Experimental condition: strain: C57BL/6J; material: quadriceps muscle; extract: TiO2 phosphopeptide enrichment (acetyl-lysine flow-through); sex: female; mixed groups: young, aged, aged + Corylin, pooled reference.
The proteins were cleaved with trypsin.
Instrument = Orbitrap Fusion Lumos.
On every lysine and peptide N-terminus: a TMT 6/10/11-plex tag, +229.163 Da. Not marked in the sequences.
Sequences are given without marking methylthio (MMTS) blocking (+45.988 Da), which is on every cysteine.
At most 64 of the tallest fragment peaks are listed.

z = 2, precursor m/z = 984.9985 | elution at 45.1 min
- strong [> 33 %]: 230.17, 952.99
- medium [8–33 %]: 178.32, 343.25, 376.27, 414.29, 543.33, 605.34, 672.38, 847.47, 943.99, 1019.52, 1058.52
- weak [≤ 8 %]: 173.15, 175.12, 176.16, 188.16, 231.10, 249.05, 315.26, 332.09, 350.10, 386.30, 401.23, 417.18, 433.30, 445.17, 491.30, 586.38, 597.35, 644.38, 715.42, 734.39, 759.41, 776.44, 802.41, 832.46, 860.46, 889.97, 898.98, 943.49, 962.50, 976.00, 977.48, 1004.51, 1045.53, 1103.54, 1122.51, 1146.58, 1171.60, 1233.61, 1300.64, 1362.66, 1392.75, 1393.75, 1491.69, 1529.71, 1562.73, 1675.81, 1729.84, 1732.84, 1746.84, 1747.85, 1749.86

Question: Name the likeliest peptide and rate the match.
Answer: {"LAQ(+0.98)ESTM(+15.99)DIENDK": "99%"}

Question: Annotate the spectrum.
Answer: 952.99: prec-CH4SO 2+ | 230.17: tag ion | 376.27: y1 | 1058.52: b8-CH4SO | 343.25: b1 | 672.38: b4 | 605.34: y3 | 847.47: y5 | 543.33: b3 | 414.29: b2 | 315.26: a1 | 976.00: prec-H2O 2+ | 734.39: y4 | 1529.71: b12-CH4SO | 1233.61: y9-CH4SO | 962.50: y6 | 1562.73: y12-CH4SO | 1045.53: y7-CH4SO | 832.46: a6 | 1300.64: b10-CH4SO | 860.46: b6 | 1362.66: y10-CH4SO | 491.30: y2 | 644.38: a4 | 759.41: b5 | 1122.51: b8 | 1146.58: y8-CH4SO | 1171.60: b9-CH4SO | 943.49: b7-CH4SO | 1491.69: y11-CH4SO | 386.30: a2